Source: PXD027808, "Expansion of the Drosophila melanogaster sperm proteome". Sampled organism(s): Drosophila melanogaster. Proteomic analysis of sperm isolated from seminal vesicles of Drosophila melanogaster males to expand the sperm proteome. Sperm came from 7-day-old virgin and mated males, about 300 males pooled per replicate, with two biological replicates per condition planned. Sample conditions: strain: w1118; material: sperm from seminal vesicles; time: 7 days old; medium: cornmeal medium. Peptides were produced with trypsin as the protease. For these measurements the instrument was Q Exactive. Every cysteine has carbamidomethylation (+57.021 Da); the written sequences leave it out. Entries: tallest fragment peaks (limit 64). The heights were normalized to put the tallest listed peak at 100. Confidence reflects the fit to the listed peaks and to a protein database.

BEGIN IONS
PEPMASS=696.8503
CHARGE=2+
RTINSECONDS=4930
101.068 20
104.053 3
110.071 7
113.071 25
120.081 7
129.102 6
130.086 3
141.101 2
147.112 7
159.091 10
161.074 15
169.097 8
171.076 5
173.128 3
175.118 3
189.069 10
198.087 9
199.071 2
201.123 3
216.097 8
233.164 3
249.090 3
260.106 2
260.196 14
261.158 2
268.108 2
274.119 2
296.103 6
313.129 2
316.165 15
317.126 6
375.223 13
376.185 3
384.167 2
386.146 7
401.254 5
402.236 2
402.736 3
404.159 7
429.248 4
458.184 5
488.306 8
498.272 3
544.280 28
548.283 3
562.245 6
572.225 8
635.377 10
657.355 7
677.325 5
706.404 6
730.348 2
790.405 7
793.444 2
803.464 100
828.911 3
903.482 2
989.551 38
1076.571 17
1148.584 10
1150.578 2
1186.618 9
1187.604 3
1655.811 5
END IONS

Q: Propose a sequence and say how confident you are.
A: GMQSWPAFIDLK - 99%

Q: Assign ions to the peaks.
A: 147.112 is y_1 +K; 260.196 is y_2 +L; 375.223 is y_3 +D; 488.306 is y_4 +I; 635.377 is y_5 +F; 803.464 is y_7 +PA; 402.236 is y_7++; 989.551 is y_8 +W; 1076.571 is y_9 +S; 189.069 is b_2 +GM; 317.126 is b_3 +Q; 404.159 is b_4 +S; 129.102 is y_1-H2O; 130.086 is y_1-NH3; 1186.618 is y_10-H2O; 1187.604 is y_10-NH3; 386.146 is b_4-H2O; 572.225 is b_5-H2O; 161.074 is a_2; 141.101 is internal PA-CO; 169.097 is internal PA; 198.087 is internal QS-H2O; 216.097 is internal QS; 233.164 is internal FI-CO; 260.106 is internal MQ; 261.158 is internal FI; 274.119 is internal SW; 316.165 is internal PAF; 376.185 is internal FID; 429.248 is internal PAFI; 657.355 is internal PAFIDL; 104.053 is immonium M; 120.081 is immonium F; 159.091 is immonium W

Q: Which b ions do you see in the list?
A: b2, b3 and b4.

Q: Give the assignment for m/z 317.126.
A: For m/z 317.126, the assignment is b_3: the first 3 residues (GMQ), charge 1+.